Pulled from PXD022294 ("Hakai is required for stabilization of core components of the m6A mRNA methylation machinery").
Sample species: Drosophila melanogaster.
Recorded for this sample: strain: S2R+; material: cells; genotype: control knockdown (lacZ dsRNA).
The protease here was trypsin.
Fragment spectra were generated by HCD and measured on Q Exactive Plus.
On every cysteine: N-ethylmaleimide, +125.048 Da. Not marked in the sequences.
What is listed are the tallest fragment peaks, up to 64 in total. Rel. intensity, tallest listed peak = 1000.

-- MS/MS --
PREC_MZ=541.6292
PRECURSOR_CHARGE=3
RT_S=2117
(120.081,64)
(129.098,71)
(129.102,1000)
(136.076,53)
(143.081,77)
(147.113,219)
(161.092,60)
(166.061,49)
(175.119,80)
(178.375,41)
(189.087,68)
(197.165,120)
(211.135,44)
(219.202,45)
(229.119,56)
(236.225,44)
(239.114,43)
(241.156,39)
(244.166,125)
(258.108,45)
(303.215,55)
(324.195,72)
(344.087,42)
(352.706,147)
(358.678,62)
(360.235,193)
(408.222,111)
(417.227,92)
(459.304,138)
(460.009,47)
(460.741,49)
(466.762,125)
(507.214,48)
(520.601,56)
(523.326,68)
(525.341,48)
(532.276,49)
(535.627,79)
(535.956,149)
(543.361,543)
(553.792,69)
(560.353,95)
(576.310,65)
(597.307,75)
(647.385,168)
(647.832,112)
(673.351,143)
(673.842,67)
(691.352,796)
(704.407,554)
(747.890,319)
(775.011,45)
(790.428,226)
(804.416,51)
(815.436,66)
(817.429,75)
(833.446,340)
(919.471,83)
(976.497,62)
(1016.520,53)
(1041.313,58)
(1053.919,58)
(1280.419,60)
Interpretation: KISTSSSVEGSTVGRK - 0.99
PTMs: none
Elemental formula: C66H119N21O26
Monoisotopic mass: 1621.8635 Da
Intensity explained: 60%
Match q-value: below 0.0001
Species: Drosophila melanogaster
Order taken from the database: I2-S3
Assigned peaks: {"y(1)-H2O": 129.102, "y(7)": 704.407, "y(8)": 833.446, "y(15) 2+": 747.890, "b(8)": 790.428, "y(1)": 147.113, "y(3)": 360.235, "y(6)": 647.385, "parent-NH3 3+": 535.956, "y(7) 2+": 352.706, "b(7)-H2O": 673.351, "y(4)": 459.304, "y(9) 2+": 466.762, "y(13) 2+": 647.832, "y(8)-H2O 2+": 408.222, "y(5)": 560.353, "y(8) 2+": 417.227, "b(9)": 919.471, "parent-H2O 3+": 535.627, "y(12) 2+": 597.307, "y(6) 2+": 324.195, "y(11) 2+": 553.792, "int(ST)": 189.087, "y(8)-H2O": 815.436, "b(10)": 976.497, "int(ST-CO)": 161.092, "int(VE)": 229.119, "y(2)": 303.215}